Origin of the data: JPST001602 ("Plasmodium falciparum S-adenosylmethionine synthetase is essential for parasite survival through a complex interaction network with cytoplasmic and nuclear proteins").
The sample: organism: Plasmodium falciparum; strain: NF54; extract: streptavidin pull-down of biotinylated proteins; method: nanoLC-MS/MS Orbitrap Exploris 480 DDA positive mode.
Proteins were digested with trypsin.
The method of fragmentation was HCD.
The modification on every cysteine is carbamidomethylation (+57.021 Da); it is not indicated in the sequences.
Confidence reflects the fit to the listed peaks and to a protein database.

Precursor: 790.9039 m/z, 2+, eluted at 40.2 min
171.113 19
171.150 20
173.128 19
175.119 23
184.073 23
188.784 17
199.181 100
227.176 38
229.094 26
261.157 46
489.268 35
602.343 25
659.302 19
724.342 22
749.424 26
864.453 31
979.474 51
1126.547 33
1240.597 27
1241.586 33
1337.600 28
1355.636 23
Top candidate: LLNNFDDFLDLNK, 99%
PTMs: none
Molecular formula: C72H109N17O23
Calculated monoisotopic mass: 1579.7882 Da
Precursor mass error: +3.2 ppm
Bond coverage: 9 of 12
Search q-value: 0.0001
Order not fixed by the main ion series: D10-L11, N12-K13
Fragment ions:
261.157 y2+ +NK
489.268 y4+ +DL
602.343 y5+ +L
749.424 y6+ +F
864.453 y7+ +D
979.474 y8+ +D
1126.547 y9+ +F
1240.597 y10+ +N
227.176 b2+ +LL
1337.600 y11-NH3+
199.181 a2+
229.094 internal NN